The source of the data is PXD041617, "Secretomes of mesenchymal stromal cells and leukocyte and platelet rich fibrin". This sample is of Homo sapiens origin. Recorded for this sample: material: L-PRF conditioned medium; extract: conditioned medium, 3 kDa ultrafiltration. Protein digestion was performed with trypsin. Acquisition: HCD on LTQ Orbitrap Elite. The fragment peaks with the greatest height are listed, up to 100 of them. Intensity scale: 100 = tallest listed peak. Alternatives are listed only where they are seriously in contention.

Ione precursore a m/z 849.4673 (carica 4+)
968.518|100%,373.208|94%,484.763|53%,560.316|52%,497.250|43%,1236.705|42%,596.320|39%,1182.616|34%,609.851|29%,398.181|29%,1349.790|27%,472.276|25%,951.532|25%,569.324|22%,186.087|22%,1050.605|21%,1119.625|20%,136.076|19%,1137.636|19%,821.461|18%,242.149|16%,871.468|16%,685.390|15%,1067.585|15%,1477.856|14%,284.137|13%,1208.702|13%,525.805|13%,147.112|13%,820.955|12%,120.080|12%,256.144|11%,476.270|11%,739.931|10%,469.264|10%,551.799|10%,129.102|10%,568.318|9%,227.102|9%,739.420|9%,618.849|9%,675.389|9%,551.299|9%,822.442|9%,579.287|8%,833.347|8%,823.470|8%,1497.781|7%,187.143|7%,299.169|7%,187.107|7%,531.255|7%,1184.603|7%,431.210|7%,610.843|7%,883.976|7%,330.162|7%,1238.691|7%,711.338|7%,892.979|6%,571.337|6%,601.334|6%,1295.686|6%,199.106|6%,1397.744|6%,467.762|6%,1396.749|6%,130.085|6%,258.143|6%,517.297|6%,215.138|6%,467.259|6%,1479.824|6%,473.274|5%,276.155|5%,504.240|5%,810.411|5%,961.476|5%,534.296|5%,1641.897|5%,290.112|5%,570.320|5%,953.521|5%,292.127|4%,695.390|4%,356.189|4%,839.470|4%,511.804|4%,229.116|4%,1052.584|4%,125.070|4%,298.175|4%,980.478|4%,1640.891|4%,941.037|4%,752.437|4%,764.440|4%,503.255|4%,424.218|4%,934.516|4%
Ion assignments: 129.102: y1-H2O; 130.085: y1-NH3; 136.076: immonium Y; 147.112: y1; 186.087: b2; 187.107: y3 2+; 187.143: internal LT-CO; 199.106: internal PE-CO; 215.138: internal LT; 227.102: internal PE; 229.116: internal ID; 242.149: internal LQ; 256.144: internal PW-CO; 258.143: y2-H2O; 276.155: y2; 284.137: internal PW; 292.127: internal QY; 299.169: b3; 330.162: internal TID; 356.189: b4; 373.208: y3; 398.181: internal PWN; 431.210: internal TTID; 467.259: b9-H2O 2+; 467.762: b9-NH3 2+; 472.276: y4; 476.270: b9 2+; 484.763: y8 2+; 497.250: internal VPWN; 517.297: b10-NH3 2+; 525.805: b10 2+; 534.296: y9 2+; 560.316: b11-H2O 2+; 569.324: b11 2+; 571.337: y5; 596.320: internal PWNVV; 609.851: b12-H2O 2+; 618.849: b12 2+; 675.389: b13 2+; 685.390: y6; 739.420: b14 2+; 820.955: b15 2+; 821.461: b15 2+ iso1; 823.470: b8; 871.468: y7; 883.976: b17-H2O 2+; 892.979: b17 2+; 934.516: b9-NH3; 951.532: b9; 968.518: y8; 1050.605: b10; 1067.585: y9; 1119.625: b11-H2O; 1137.636: b11; 1182.616: y10; 1208.702: a12; 1236.705: b12; 1295.686: y11; 1349.790: b13; 1396.749: y12; 1397.744: y12 iso1; 1477.856: b14; 1497.781: y13; 1640.891: b15; 1641.897: b15 iso1
Proposed peptide: ANIGPRLTQVSVLQYGSITTIDVPWNVVPEK - 99%
Modifications: none | Elemental formula: C154H248N40O46 | Explained intensity: 84% | Bond coverage: 25 of 30 | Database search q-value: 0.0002 | Protein match: von Willebrand factor (VWF, P04275) | Residues: 1721-1751 | Protein's organism: Homo sapiens | Measured neutral mass: 3393.840 Da